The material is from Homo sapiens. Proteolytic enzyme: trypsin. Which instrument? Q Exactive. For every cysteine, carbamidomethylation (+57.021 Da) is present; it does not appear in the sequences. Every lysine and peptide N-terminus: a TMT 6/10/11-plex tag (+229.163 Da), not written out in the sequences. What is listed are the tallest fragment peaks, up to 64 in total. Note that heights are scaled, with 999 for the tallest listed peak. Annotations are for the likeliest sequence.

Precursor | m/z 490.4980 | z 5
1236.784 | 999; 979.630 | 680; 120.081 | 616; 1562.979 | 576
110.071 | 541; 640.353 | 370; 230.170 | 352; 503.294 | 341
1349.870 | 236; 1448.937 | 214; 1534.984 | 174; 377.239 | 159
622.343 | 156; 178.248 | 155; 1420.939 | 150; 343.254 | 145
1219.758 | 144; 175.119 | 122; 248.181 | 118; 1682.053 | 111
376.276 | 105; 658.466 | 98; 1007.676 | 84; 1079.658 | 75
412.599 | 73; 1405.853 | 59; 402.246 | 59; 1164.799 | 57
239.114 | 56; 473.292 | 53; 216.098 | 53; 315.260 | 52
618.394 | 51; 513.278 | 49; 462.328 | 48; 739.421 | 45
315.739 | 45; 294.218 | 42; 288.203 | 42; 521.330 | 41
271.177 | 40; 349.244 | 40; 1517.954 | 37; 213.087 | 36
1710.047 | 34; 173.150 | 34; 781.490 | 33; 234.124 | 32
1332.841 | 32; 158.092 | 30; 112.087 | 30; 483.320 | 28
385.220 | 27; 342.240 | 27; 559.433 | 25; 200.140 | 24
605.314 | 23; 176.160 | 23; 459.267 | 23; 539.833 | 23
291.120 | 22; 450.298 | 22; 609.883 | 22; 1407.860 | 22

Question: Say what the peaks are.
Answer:
y1 175.119
y2 288.203
y3 402.246
y4 503.294
y5 640.353
y6 739.421
b1^2 294.218
b2 658.466
b5^3 342.240
b7 1236.784
b8 1349.870
b9 1448.937
b10 1562.979
b11 1710.047
y1-17 158.092
y2-17 271.177
y3-17 385.220
y5-18 622.343
b5-17 1007.676
b7-17 1219.758
b8-17 1332.841
a1 559.433
a9 1420.939
a10 1534.984
a11 1682.053
int PD 213.087
int TN 216.098
int HT 239.114
immonium H 110.071
immonium R-17 112.087
immonium F 120.081
whole tag 230.170

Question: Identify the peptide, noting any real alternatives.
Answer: KAPIRPDIVNFVHTNLR [0.99]

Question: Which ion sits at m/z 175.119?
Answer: The peak at m/z 175.119 belongs to y1, i.e. the last residue (R), charge 1+.

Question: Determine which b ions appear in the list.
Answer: b1, b2, b5, b7, b8, b9, b10 and b11.

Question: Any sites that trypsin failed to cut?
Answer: missed=1; after K1.

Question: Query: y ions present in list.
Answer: y1, y2, y3, y4, y5 and y6.